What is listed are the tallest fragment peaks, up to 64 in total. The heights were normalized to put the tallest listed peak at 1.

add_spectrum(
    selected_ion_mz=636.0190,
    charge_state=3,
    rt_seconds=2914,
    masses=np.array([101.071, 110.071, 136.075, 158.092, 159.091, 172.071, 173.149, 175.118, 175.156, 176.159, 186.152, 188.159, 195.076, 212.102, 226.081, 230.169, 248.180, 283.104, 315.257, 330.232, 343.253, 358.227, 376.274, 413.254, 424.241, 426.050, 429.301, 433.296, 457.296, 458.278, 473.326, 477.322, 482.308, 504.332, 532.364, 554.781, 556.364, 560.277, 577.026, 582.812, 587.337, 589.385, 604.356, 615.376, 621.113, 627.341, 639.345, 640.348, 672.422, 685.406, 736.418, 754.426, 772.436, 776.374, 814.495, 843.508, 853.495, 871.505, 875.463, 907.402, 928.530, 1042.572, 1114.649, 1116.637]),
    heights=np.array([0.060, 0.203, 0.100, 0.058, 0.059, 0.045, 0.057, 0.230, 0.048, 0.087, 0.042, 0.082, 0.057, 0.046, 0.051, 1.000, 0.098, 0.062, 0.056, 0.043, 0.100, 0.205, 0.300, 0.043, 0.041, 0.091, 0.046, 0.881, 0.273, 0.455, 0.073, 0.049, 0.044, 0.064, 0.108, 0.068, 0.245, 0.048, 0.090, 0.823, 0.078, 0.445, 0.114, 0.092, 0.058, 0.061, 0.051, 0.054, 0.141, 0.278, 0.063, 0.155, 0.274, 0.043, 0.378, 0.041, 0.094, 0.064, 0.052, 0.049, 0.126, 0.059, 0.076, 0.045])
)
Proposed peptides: {"[TMT6plex]-QVVESVGNQM[Oxidation]GVGK[TMT6plex]": "99%"}
Modified residues: a TMT 6/10/11-plex tag on the N-terminus, oxidation on M10 and a TMT 6/10/11-plex tag on K14; Organism: Mus musculus; Neutral mass: 1905.035 Da; Residues the ladder does not order: none
Explained peaks:
101.071,immonium Q
230.169,cleaved tag
330.232,a1
358.227,b1
376.274,y1
429.301,a2
433.296,y2
457.296,b2
532.364,y3
556.364,b3
589.385,y4
672.422,y5-CH4SO
685.406,b4
736.418,y5
754.426,b5-H2O
772.436,b5
843.508,a6
853.495,b6-H2O
871.505,b6
928.530,b7
1042.572,b8

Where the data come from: The sample originates from Mus musculus. Experimental condition: material: CD4+ T cell blasts; extract: streptavidin affinity purification; mixed: p110δ-AviTag vs control pull-down, unstimulated vs TCR-stimulated. The digestion used trypsin. Acquisition details: instrument Q Exactive Plus, fragmentation HCD.